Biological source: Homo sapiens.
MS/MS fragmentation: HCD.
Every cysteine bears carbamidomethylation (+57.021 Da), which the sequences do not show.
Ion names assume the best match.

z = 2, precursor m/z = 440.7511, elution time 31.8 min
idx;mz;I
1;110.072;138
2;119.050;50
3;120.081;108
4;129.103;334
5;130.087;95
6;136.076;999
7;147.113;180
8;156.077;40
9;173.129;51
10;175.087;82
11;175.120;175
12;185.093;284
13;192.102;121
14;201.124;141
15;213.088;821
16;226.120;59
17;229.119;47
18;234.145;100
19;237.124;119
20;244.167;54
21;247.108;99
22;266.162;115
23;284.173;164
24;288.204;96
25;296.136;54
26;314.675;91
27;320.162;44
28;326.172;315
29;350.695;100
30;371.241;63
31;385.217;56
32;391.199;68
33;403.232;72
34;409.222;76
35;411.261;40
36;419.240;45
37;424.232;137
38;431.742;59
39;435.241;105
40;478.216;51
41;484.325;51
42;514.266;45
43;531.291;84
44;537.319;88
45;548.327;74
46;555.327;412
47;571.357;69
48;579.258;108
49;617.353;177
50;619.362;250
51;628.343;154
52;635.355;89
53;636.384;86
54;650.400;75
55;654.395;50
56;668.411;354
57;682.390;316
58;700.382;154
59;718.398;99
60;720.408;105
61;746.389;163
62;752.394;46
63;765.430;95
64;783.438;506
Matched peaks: imm(H) = 110.072 | y1-H2O = 129.103 | y1-NH3 = 130.087 | y1 = 147.113 | a2 = 185.093 | b2 = 213.088 | y2-H2O = 266.162 | y2 = 284.173 | int GTH = 296.136 | b3 = 326.172 | y3 = 385.217 | int IGTH = 409.222 | y4-H2O = 424.232 | parent-H2O^2+ = 431.742 | y5-H2O = 537.319 | y5 = 555.327 | y6-H2O = 650.400 | y6 = 668.411 | y7-H2O = 765.430 | y7 = 783.438
Peptide candidates:
  PDIIGTHK (confidence 0.99)
Modifications: none
Chemical formula: C39H65N11O12
From protein: Sorting nexin-9 (SNX9, Q9Y5X1)
Location: 504-511
Organism: Homo sapiens
Precursor neutral mass: 879.488 Da